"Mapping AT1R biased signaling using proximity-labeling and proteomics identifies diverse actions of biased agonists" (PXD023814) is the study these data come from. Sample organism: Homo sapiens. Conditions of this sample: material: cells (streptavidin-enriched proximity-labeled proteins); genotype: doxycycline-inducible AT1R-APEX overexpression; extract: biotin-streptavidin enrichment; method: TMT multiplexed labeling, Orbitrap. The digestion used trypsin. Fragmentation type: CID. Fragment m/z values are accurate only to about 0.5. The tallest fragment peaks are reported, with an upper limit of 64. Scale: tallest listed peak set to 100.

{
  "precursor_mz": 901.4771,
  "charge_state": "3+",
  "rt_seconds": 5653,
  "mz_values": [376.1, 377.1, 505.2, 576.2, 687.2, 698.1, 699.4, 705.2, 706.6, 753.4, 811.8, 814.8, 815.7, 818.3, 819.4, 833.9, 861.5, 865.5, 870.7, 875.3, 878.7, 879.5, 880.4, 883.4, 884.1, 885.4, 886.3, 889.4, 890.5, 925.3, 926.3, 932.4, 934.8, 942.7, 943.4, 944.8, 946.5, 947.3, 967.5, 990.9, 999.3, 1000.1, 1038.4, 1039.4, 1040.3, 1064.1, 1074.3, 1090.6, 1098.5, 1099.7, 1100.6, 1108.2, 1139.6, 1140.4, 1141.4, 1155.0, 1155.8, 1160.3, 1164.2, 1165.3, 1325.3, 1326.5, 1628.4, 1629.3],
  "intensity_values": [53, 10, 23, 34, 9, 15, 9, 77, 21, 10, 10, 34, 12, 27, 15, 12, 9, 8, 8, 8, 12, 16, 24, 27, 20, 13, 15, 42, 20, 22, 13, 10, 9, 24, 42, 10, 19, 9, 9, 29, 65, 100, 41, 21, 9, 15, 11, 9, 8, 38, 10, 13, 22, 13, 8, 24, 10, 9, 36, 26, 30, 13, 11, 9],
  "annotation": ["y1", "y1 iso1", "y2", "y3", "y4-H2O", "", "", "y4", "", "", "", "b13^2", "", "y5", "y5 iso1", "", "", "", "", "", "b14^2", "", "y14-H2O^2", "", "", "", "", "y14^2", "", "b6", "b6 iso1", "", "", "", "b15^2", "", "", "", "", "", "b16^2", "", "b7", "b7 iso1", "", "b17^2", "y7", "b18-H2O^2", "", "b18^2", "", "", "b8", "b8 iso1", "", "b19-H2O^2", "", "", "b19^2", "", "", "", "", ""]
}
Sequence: [+229.1629]-PEEINLLTGESDTQQIEAEK[+229.1629] - 99%
Molecular formula: C110[13C]8H194N26[15N]2O43 | Matched intensity: 55% | Bond coverage: 10 of 19 | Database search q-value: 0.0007 | Species: Homo sapiens | Observed mass: 2701.409 Da